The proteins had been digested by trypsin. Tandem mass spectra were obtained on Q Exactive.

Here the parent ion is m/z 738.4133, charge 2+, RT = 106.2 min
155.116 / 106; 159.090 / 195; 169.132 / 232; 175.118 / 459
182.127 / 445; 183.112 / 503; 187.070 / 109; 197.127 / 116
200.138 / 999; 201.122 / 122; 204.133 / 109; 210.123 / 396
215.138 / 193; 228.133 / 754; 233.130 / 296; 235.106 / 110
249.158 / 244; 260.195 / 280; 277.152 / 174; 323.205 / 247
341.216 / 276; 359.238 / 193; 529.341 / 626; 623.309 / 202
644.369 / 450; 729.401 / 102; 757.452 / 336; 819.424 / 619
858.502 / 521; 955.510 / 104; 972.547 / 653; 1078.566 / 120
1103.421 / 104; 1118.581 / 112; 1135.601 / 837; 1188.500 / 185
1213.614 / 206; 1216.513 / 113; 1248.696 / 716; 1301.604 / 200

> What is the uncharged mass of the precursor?
The neutral mass is 1474.812 Da, from (m/z − 1.00728) × 2.

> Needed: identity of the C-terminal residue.
R, arginine.

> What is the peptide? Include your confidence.
QVLYNTIDAVLAR (99%)

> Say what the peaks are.
mz,ion
175.118,y1
187.070,int DA
197.127,int TI-H2O
200.138,a2
210.123,b2-H2O
215.138,int TI
228.133,b2
249.158,int LY-CO
277.152,int LY
323.205,b3-H2O
341.216,b3
359.238,y3
529.341,y5
644.369,y6
729.401,p-H2O²⁺
757.452,y7
858.502,y8
955.510,y9-NH3
972.547,y9
1118.581,y10-NH3
1135.601,y10
1248.696,y11

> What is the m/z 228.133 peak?
At m/z 228.133 the ion is b2, which denotes the first 2 residues (QV), charge 1+.

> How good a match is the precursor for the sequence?
A theoretical m/z of 738.4145 puts the error at -1.6 ppm.

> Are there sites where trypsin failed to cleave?
Zero.